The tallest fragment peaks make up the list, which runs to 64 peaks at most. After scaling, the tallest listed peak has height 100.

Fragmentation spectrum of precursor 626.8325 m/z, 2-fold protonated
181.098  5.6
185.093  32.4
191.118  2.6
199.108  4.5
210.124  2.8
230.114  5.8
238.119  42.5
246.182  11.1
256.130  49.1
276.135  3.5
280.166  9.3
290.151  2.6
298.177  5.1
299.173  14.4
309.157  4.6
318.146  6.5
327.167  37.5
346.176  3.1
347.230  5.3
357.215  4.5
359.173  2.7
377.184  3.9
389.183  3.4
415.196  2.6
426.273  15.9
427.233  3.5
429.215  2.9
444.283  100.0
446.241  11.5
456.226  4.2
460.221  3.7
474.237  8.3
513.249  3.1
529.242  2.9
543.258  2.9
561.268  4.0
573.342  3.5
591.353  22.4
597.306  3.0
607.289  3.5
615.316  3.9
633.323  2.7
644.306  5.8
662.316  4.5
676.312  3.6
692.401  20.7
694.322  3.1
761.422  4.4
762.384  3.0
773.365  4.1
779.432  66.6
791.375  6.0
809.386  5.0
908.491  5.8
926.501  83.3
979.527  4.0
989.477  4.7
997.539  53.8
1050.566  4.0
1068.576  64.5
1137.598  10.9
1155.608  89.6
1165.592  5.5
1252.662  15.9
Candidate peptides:
#1 PSAAFSTFPTVK (high)
Modifications: none; Molecular formula: C59H89N13O17; Monoisotopic mass: 1251.6499 Da; Precursor error: +0.4 ppm; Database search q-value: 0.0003; Source protein: Acetyl-CoA carboxylase (ACC1, Q00955); Protein positions: 1136-1147; Taxon: Saccharomyces cerevisiae; Neutral mass: 1251.650 Da; Cleavage: one end was not made by the enzyme
Assigned peaks:
PT-H2O internal 181.098
b2 185.093
PT internal 199.108
SAA internal 230.114
b3-H2O 238.119
y2 246.182
b3 256.130
PTV-H2O internal 280.166
AAF internal 290.151
PTV internal 298.177
a4 299.173
b4-H2O 309.157
b4 327.167
TFP internal 346.176
y3 347.230
SAAF internal 377.184
y4-H2O 426.273
y4 444.283
a5 446.241
b5-H2O 456.226
b5 474.237
b6-H2O 543.258
b6 561.268
y5-H2O 573.342
y5 591.353
b7-H2O 644.306
b7 662.316
y6 692.401
y7-H2O 761.422
y7 779.432
b8-H2O 791.375
b8 809.386
y8-H2O 908.491
y8 926.501
y9-H2O 979.527
b10-H2O 989.477
y9 997.539
y10-H2O 1050.566
y10 1068.576
y11-H2O 1137.598
y11 1155.608
parent 1252.662

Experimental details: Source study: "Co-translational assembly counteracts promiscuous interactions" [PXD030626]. Origin (species): Saccharomyces cerevisiae. Recorded for this sample: material: affinity pull-down eluate. Digestion protease: trypsin. Acquisition instrument: Orbitrap Fusion Lumos. Fragment m/z values are singly charged equivalents where a charge could be assigned, and as recorded otherwise.